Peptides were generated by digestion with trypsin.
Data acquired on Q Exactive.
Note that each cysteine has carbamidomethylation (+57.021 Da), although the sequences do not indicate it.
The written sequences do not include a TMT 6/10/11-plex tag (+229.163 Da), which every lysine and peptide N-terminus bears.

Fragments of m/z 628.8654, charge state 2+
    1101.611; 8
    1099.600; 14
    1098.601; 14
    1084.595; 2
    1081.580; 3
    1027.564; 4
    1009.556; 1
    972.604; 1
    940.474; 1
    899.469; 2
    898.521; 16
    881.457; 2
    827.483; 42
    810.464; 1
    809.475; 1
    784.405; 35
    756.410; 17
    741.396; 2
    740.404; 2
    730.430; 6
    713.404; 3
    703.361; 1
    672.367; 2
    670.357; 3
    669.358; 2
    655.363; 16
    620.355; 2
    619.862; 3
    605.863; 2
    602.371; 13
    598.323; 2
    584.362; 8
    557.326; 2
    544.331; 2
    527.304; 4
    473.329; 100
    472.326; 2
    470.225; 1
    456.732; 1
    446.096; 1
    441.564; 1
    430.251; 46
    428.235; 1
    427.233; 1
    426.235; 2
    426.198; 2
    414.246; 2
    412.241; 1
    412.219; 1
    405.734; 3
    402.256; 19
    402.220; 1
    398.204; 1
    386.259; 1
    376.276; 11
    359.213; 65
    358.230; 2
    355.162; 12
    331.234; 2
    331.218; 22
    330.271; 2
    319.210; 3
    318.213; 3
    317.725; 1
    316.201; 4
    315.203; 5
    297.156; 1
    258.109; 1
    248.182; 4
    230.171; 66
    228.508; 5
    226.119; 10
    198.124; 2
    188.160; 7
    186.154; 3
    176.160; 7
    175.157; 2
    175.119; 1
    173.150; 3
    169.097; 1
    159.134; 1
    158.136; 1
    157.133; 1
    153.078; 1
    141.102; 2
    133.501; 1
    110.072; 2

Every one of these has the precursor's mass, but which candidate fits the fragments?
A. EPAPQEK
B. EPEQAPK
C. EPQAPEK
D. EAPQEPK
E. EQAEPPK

Which one? D, EAPQEPK.

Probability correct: 0.99
Fragment matches:
141.102,int AP-28
169.097,int AP
198.124,int PQ-28
226.119,int PQ
230.171,cleaved tag
258.109,int QE
297.156,int APQ
331.218,a1
355.162,int PQE
359.213,b1
376.276,y1
402.256,a2
405.734,y5-17(2+)
412.241,b2-18
414.246,y5(2+)
426.198,int APQE
430.251,b2
473.329,y2
527.304,b3
584.362,y3-18
602.371,y3
619.862,prec-18(2+)
620.355,prec-17(2+)
655.363,b4
713.404,y4-17
730.430,y4
756.410,a5
784.405,b5
809.475,y5-18
810.464,y5-17
827.483,y5
881.457,b6
898.521,y6